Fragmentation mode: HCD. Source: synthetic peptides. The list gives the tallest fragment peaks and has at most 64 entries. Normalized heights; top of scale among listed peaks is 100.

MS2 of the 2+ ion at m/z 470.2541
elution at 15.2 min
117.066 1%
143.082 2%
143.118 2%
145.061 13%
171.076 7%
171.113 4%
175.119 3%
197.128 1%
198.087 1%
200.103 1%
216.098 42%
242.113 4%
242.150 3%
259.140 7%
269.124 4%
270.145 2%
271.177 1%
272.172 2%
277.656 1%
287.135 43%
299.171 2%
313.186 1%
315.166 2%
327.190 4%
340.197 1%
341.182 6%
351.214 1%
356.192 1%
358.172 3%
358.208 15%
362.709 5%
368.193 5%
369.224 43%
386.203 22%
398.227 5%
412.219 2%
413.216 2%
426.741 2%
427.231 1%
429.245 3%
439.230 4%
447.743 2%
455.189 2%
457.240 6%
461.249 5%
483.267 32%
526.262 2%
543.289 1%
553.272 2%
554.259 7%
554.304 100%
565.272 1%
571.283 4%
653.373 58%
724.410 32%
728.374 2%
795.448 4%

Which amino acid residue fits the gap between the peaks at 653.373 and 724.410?
The residue mass of alanine (A) is 71.037, which matches the gap of 71.037.

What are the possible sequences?
SGAAVANPPR
Probability correct: 99%
Alternative assignments: none

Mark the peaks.
554.304 y5, 653.373 y6, 287.135 b4, 369.224 y3, 216.098 b3, 483.267 y4, 724.410 y7, 386.203 b5, 358.208 a5, 145.061 b2, 554.259 b7-NH3, 259.140 a4, 457.240 b6, 368.193 b5-H2O, 461.249 parent-H2O 2+, 362.709 y7 2+, 398.227 y8 2+, 269.124 b4-H2O, 571.283 b7, 439.230 b6-H2O, 795.448 y8, 327.190 y6 2+, 171.113 internal-AV, 242.150 internal-AAV, 429.245 a6, 175.119 y1, 272.172 y2, 553.272 b7-H2O, 299.171 internal-GAAV, 143.118 internal-AV-CO, 426.741 y9 2+, 143.082 internal-AA, 313.186 internal-AAVA, 200.103 internal-GAA, 117.066 a2, 198.087 b3-H2O, 356.192 internal-AVAN, 277.656 y5 2+, 543.289 a7, 351.214 y3-H2O

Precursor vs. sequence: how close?
Taking 470.2540 as the calculated m/z, the error equals +0.3 ppm.